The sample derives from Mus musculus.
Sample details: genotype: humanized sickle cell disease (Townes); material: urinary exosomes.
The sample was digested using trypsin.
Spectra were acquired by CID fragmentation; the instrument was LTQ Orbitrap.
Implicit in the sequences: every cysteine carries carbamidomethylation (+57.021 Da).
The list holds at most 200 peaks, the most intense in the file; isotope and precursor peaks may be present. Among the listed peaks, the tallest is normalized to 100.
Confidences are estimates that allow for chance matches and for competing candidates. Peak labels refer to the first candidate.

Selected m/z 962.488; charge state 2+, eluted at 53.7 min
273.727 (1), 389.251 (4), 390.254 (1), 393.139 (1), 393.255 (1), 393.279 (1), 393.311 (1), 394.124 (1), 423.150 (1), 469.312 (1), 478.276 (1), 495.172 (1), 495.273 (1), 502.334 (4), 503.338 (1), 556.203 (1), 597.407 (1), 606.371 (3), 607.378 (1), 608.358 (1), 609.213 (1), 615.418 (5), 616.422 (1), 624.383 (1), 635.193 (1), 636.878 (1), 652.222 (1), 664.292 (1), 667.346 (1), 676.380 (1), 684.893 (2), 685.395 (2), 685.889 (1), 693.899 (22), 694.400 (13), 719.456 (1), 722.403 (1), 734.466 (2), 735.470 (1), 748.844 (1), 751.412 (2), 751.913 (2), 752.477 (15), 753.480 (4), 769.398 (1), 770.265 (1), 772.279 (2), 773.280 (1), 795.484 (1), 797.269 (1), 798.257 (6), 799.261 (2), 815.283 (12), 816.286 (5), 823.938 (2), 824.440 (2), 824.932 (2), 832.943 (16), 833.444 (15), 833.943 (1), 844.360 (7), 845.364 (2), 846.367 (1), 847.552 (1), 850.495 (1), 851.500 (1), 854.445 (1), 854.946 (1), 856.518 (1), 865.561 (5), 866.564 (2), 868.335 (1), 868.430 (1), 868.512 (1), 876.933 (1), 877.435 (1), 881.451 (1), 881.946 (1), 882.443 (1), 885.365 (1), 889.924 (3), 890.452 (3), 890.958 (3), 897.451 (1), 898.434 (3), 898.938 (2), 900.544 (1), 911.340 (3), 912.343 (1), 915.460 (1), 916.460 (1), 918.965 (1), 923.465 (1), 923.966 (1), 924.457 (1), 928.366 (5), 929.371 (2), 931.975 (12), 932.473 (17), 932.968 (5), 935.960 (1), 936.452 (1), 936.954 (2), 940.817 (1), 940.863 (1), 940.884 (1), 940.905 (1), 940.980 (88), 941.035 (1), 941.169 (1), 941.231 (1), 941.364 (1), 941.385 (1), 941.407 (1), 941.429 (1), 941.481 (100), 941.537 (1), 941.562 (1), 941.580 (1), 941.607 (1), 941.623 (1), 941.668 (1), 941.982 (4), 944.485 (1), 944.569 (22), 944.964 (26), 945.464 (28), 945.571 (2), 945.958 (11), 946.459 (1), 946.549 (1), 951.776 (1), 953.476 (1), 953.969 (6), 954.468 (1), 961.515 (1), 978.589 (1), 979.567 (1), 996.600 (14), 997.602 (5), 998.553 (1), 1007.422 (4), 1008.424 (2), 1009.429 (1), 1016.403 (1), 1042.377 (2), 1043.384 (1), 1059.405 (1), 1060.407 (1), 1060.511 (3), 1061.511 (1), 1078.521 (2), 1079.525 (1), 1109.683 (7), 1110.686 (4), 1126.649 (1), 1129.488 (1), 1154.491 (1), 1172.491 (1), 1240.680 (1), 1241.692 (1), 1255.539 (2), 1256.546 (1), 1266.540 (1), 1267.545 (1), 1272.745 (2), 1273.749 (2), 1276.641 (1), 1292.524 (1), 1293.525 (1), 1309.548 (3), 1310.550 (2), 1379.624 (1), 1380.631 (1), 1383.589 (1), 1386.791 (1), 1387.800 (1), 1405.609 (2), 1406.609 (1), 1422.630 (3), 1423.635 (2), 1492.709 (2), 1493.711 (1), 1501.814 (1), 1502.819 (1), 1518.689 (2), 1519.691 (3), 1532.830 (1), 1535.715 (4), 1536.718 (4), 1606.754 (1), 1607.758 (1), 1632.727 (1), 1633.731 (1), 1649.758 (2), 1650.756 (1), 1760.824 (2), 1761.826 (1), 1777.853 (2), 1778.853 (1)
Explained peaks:
- 389.251: y3
- 390.254: y3 iso1
- 393.139: YDN internal
- 394.124: DYD internal
- 423.150: b3
- 469.312: LINK internal
- 478.276: HLIN internal
- 495.273: IMIH internal
- 502.334: y4
- 503.338: y4 iso1
- 556.203: YDNY internal
- 615.418: y5
- 616.422: y5 iso1
- 635.193: b5-NH3
- 636.878: y10^2+
- 652.222: b5
- 693.899: y11^2+
- 694.400: y11^2+ iso1
- 751.412: y12^2+
- 751.913: y12^2+ iso1
- 752.477: y6
- 753.480: y6 iso1
- 797.269: b6-H2O
- 798.257: b6-NH3
- 799.261: b6-NH3 iso1
- 815.283: b6
- 816.286: b6 iso1
- 823.938: y13-H2O^2+
- 824.440: y13-H2O^2+ iso1
- 832.943: y13^2+
- 833.444: y13^2+ iso1
- 833.943: y13^2+ iso2
- 865.561: y7
- 866.564: y7 iso1
- 881.451: y14-H2O^2+
- 881.946: y14-NH3^2+
- 882.443: y14-NH3^2+ iso1
- 890.452: y14^2+
- 890.958: y14^2+ iso1
- 911.340: b7-NH3
- 912.343: b7-NH3 iso1
- 928.366: b7
- 929.371: b7 iso1
- 953.476: precursor-H2O^2+
- 953.969: precursor-NH3^2+
- 954.468: precursor-NH3^2+ iso1
- 979.567: y8-NH3
- 996.600: y8
- 997.602: y8 iso1
- 1042.377: b8-NH3
- 1043.384: b8-NH3 iso1
- 1059.405: b8
- 1060.407: b8 iso1
- 1109.683: y9
- 1110.686: y9 iso1
- 1172.491: b9
- 1272.745: y10
- 1273.749: y10 iso1
- 1292.524: b10-NH3
- 1293.525: b10-NH3 iso1
- 1309.548: b10
- 1310.550: b10 iso1
- 1386.791: y11
- 1387.800: y11 iso1
- 1405.609: b11-NH3
- 1406.609: b11-NH3 iso1
- 1422.630: b11
- 1423.635: b11 iso1
- 1501.814: y12
- 1502.819: y12 iso1
- 1518.689: b12-NH3
- 1519.691: b12-NH3 iso1
- 1535.715: b12
- 1536.718: b12 iso1
- 1632.727: b13-NH3
- 1649.758: b13
- 1650.756: b13 iso1
- 1760.824: b14-NH3
- 1761.826: b14-NH3 iso1
- 1777.853: b14
- 1778.853: b14 iso1
Best match: [Carbamyl]-TDYDNYIMIHLINKK (0.65)